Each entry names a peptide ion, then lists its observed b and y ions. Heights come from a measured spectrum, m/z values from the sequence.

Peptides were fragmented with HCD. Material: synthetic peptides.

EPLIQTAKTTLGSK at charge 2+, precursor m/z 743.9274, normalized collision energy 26
mz:147.113 int:50 = y1
mz:234.145 int:17 = y2
mz:291.166 int:33 = y3
mz:340.187 int:33 = b3
mz:453.271 int:17 = b4
mz:574.338 int:33 = y11^2
mz:581.329 int:17 = b5
mz:630.880 int:33 = y12^2
mz:679.406 int:67 = y13^2
mz:734.441 int:33 = y7
mz:805.478 int:33 = y8
mz:906.525 int:83 = y9
mz:1034.584 int:100 = y10
mz:1147.668 int:33 = y11

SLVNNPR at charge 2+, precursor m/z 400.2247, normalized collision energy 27
mz:175.119 int:2 = y1
mz:201.123 int:30 = b2
mz:272.172 int:7 = y2
mz:300.167 int:4 = y5^2
mz:300.192 int:1 = b3
mz:386.215 int:7 = y3
mz:500.258 int:48 = y4
mz:599.326 int:100 = y5
mz:712.410 int:1 = y6

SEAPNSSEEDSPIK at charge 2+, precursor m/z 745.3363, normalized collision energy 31
mz:147.113 int:10 = y1
mz:217.082 int:58 = b2
mz:260.197 int:2 = y2
mz:288.119 int:13 = b3
mz:357.250 int:12 = y3
mz:385.172 int:2 = b4
mz:444.282 int:17 = y4
mz:553.254 int:2 = y10^2
mz:559.309 int:6 = y5
mz:586.247 int:2 = b6
mz:601.780 int:100 = y11^2
mz:637.299 int:27 = y12^2
mz:688.351 int:6 = y6
mz:817.394 int:11 = y7
mz:904.426 int:22 = y8
mz:991.458 int:30 = y9
mz:1105.501 int:24 = y10
mz:1202.554 int:46 = y11
mz:1273.591 int:11 = y12

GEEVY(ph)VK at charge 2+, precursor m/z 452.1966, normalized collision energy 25
mz:147.113 int:9 = y1
mz:187.071 int:100 = b2
mz:246.181 int:17 = y2
mz:294.643 int:3 = y4^2
mz:316.114 int:22 = b3
mz:359.165 int:2 = y5^2
mz:415.182 int:3 = b4
mz:423.686 int:1 = y6^2
mz:489.211 int:77 = y3
mz:588.279 int:79 = y4
mz:658.212 int:1 = b5
mz:717.322 int:80 = y5

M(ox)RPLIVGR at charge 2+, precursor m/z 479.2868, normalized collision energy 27
mz:175.119 int:20 = y1
mz:232.140 int:7 = y2
mz:304.144 int:25 = b2
mz:314.186 int:12 = b5^2
mz:327.719 int:13 = y6^2
mz:331.209 int:5 = y3
mz:405.769 int:6 = y7^2
mz:444.293 int:6 = y4
mz:557.377 int:6 = y5
mz:627.365 int:12 = b5
mz:654.430 int:100 = y6
mz:726.433 int:16 = b6
mz:783.455 int:20 = b7

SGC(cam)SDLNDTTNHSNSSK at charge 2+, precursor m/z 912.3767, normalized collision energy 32
mz:145.061 int:6 = b2
mz:147.113 int:14 = y1
mz:234.145 int:23 = y2
mz:305.091 int:60 = b3
mz:321.177 int:34 = y3
mz:392.123 int:10 = b4
mz:435.220 int:31 = y4
mz:507.150 int:62 = b5
mz:522.252 int:72 = y5
mz:602.763 int:3 = y11^2
mz:620.234 int:28 = b6
mz:659.311 int:78 = y6
mz:716.819 int:21 = y13^2
mz:734.277 int:15 = b7
mz:760.335 int:34 = y14^2
mz:773.354 int:39 = y7
mz:840.350 int:39 = y15^2
mz:849.304 int:21 = b8
mz:868.861 int:19 = y16^2
mz:874.401 int:46 = y8
mz:950.352 int:4 = b9
mz:975.449 int:72 = y9
mz:1090.476 int:69 = y10
mz:1204.519 int:100 = y11
mz:1302.501 int:13 = b12
mz:1317.603 int:30 = y12
mz:1389.534 int:3 = b13
mz:1432.630 int:17 = y13
mz:1503.576 int:8 = b14
mz:1519.662 int:15 = y14

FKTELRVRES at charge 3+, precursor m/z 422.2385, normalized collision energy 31
mz:106.050 int:2 = y1
mz:276.171 int:3 = b2
mz:380.227 int:20 = y6^2
mz:444.749 int:4 = y7^2
mz:490.262 int:2 = y4
mz:495.272 int:100 = y8^2
mz:515.811 int:4 = b8^2
mz:559.320 int:55 = y9^2